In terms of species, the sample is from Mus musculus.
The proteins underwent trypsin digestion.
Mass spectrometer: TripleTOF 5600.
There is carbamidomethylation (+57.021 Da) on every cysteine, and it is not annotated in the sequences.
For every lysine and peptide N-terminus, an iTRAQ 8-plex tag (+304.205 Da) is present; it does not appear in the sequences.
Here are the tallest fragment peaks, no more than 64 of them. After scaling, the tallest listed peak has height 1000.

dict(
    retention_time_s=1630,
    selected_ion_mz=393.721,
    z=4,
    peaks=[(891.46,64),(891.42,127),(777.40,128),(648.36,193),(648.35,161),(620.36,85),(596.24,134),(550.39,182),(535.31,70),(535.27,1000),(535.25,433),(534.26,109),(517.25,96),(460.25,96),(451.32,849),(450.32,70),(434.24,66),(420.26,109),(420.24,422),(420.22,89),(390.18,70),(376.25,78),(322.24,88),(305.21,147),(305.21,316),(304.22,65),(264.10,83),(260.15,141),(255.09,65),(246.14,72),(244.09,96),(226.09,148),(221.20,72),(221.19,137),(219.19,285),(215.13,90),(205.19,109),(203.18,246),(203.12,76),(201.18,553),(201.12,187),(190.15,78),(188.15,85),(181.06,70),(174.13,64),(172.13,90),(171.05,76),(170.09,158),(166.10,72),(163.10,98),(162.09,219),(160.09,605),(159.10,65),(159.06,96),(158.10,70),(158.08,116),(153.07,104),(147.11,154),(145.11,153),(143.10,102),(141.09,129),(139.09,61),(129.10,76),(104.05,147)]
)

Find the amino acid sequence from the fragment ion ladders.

The precursor, m/z 393.721 with charge state 4+, has neutral mass 1570.855 Da.

In the b series, reading runs from the N-terminus and begins at a proton (1.007):
b1 420.24: +419.23 = D with the terminal +304.21
b2 535.27: +115.03 = D
b3 648.35: +113.08 = L/I
b4 777.40: +129.05 = E
b5 891.42: +114.02 = N
From the last b ion to the whole peptide (MH+ - H2O): 662.43 = a gap, left open

These steps get as far as DDLEN<662.43>, leaving the gaps open. L is written for L/I.

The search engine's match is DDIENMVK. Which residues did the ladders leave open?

- MVK[+304.2054]: calculated 662.409, observed 662.43
The whole peptide comes to 1570.849 Da, against 1570.855 measured.

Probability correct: 0.99
Annotation:
immonium M 104.05
y6++++ 260.15
intact tag 305.21
b1 420.24
y1 451.32
b2-H2O 517.25
b2 535.27
y2 550.39
a3 620.36
b3 648.35
b4 777.40
b5 891.42